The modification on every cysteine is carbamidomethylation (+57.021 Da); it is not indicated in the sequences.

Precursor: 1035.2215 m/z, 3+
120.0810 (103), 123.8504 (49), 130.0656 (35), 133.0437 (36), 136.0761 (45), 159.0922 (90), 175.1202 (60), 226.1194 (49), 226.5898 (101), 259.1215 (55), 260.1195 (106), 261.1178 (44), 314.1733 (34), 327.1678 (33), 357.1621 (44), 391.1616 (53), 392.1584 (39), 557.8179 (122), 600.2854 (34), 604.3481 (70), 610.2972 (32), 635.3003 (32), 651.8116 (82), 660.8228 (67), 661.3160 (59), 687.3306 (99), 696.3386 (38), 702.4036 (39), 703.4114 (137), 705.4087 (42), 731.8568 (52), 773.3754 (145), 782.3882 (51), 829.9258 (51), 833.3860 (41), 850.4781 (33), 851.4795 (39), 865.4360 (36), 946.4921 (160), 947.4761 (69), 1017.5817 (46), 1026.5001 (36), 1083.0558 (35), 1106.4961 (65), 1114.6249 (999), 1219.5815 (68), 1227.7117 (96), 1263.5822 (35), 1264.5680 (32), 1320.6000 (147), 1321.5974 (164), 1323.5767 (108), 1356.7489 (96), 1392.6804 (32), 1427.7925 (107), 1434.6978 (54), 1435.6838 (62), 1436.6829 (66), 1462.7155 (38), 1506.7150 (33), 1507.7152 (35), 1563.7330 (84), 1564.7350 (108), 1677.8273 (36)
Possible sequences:
* EDVRDAFICLTAATLAELPAGSVVGTASLR (99%)
Modified residues: only the fixed ones
Precursor error: +13.1 ppm
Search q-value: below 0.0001
Annotation: 175.12: y1, 604.35: y6, 703.41: y7, 1017.58: y11, 1114.62: y12, 557.82: y12++, 1227.71: y13, 1356.75: y14, 1427.79: y15, 833.39: b7, 1106.50: b9, 1219.58: b10, 610.30: b10++, 660.82: b11++, 696.34: b12++, 1462.72: b13, 731.86: b13++, 1563.73: b14, 782.39: b14++, 651.81: b11-H2O++, 687.33: b12-H2O++, 773.38: b14-H2O++, 829.93: b15-H2O++, 865.44: b16-H2O++, 226.12: internal PAG, 314.17: internal LAE, 120.08: imm. F, 133.04: imm. C(cam), 1564.74: b14 iso1

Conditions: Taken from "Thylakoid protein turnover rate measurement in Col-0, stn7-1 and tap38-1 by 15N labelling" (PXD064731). Species sampled: Arabidopsis thaliana. The sample: strain: Col-0; genotype: wild type; treatment: 15N metabolic labelling. Proteins were proteolysed with trypsin. Instrument: Orbitrap Exploris 240; fragmentation: HCD.